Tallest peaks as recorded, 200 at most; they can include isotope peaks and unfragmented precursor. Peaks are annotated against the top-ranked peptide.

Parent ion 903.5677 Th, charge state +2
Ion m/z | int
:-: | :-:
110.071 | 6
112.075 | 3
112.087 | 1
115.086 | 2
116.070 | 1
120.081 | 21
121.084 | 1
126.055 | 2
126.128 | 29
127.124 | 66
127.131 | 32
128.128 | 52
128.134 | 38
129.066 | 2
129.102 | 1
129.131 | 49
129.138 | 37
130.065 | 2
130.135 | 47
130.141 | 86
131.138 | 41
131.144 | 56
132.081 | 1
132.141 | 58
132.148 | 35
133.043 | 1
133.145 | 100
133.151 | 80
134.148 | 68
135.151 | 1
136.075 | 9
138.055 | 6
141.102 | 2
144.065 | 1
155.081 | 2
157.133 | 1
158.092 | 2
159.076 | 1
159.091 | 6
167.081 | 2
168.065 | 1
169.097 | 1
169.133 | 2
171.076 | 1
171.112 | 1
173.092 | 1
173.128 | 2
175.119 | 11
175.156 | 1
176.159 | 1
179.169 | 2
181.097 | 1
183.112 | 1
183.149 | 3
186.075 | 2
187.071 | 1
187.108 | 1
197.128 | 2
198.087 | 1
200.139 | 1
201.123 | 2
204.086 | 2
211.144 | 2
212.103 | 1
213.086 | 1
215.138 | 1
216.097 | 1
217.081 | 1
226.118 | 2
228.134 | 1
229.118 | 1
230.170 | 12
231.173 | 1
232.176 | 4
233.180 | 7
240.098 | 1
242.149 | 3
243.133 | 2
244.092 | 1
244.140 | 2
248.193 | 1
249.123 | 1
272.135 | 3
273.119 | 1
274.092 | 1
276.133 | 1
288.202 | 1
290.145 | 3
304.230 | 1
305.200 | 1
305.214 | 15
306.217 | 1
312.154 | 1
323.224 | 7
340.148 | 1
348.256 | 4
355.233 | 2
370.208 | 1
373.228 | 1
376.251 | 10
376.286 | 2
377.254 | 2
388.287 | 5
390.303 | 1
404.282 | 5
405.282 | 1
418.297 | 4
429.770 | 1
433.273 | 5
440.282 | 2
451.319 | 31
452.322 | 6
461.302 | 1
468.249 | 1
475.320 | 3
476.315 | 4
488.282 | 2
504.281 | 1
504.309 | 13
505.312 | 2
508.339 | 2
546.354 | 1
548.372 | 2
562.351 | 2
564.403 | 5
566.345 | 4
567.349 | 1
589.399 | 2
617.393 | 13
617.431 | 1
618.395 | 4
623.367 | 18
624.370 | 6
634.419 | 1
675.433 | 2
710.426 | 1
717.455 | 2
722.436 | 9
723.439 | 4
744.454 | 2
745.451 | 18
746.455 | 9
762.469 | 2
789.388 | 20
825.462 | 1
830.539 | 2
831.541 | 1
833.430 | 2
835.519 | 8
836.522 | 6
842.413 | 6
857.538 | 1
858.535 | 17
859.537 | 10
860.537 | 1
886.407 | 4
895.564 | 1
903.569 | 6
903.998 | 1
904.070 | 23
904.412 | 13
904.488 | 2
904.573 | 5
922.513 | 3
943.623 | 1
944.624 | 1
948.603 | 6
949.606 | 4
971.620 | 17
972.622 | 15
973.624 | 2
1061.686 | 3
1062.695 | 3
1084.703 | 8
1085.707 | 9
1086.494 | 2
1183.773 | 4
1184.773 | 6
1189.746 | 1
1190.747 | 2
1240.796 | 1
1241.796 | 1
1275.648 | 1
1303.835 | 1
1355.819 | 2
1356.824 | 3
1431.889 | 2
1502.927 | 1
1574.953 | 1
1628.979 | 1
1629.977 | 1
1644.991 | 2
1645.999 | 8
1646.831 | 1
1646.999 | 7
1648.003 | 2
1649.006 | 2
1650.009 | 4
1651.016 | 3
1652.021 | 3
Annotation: 451.32 y1, 566.35 y2, 623.37 y3, 722.44 y4, 835.52 y5, 948.60 y6, 1061.69 y7, 1189.75 y8, 376.25 b1, 433.27 b2, 504.31 b3, 617.39 b4, 745.45 b5, 858.54 b6, 971.62 b7, 1084.70 b8, 1183.77 b9, 1240.80 b10, 1355.82 b11, 348.26 a1, 476.32 a3, 589.40 a4, 717.46 a5, 830.54 a6, 943.62 a7, 903.57 p^2, 129.07 int. GA, 242.15 int. LQ, 355.23 int. LQL, 370.21 int. GALQ, 305.21 intact tag, 126.13 tag reporter, 127.12 tag reporter, 127.13 tag reporter, 128.13 tag reporter, 128.13 tag reporter, 129.13 tag reporter, 129.14 tag reporter, 130.14 tag reporter, 130.14 tag reporter, 131.14 tag reporter, 131.14 tag reporter, 132.14 tag reporter, 132.15 tag reporter, 133.15 tag reporter, 133.15 tag reporter, 134.15 tag reporter, 135.15 tag reporter, 306.22 intact tag iso1, 377.25 b1 iso1, 452.32 y1 iso1, 505.31 b3 iso1, 567.35 y2 iso1, 618.40 b4 iso1, 624.37 y3 iso1, 723.44 y4 iso1, 746.46 b5 iso1, 831.54 a6 iso1, 836.52 y5 iso1, 859.54 b6 iso1, 860.54 b6 iso2, 944.62 a7 iso1, 949.61 y6 iso1, 972.62 b7 iso1, 973.62 b7 iso2, 1062.70 y7 iso1, 1085.71 b8 iso1, 1190.75 y8 iso1, 1241.80 b10 iso1, 1356.82 b11 iso1
Possible sequences: {"[+304.2071]-AGALQLLLVGDK[+304.2071]": 0.99}
Explained intensity: 77% | Bonds covered: 11 of 11 | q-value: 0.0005 | Species: Homo sapiens | Residues whose order the peaks leave open: none

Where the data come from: Sampled organism(s): Homo sapiens. Cleavage enzyme: trypsin. Spectra from Orbitrap Exploris 480, fragmentation method HCD.